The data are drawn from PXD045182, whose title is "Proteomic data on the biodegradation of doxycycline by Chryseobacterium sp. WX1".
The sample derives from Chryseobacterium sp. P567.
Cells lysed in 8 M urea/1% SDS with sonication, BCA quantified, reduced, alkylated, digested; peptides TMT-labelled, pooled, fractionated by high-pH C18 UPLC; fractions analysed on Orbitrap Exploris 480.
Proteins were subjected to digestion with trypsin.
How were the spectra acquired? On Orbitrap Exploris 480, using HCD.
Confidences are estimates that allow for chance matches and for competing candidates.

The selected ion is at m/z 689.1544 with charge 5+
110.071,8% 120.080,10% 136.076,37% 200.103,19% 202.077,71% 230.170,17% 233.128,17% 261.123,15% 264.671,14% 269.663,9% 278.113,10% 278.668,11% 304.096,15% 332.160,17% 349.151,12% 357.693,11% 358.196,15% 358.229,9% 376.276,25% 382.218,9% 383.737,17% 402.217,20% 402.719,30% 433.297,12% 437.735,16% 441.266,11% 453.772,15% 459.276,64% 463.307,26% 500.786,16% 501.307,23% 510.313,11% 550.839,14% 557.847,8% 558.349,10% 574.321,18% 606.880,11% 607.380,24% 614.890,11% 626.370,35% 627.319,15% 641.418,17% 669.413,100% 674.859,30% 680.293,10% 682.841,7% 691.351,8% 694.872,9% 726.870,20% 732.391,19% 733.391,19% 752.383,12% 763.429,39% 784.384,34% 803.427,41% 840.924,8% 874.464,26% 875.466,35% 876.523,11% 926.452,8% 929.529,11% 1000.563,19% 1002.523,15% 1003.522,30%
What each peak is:
mz,ion
376.276,y1
463.307,y2
626.370,y3
763.429,y4
382.218,y4²⁺
627.319,y8²⁺
691.351,y9²⁺
726.870,y10²⁺
784.384,y11²⁺
840.924,y12²⁺
926.452,y14²⁺
358.229,b1
459.276,b2
669.413,b4
929.529,b6
1000.563,b7
682.841,y9-NH3²⁺
694.872,y10-CH4SO²⁺
752.383,y11-CH4SO²⁺
441.266,b2-H2O
641.418,a4
332.160,internal PYA
349.151,internal AYN
110.071,imm(H)
136.076,imm(Y)
230.170,tag ion
Possible peptides: {"[TMT6plex]-QTPLPYAYNALEGNIDAQTM[Oxidation]EIHYSK[TMT6plex]": "99%"}
Precursor error: +0.8 ppm | Share of listed intensity explained: 45% | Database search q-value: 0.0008 | Residues whose order the peaks leave open: P3-L4, P5-Y6, Y8-E12, G13-N14, T19-I22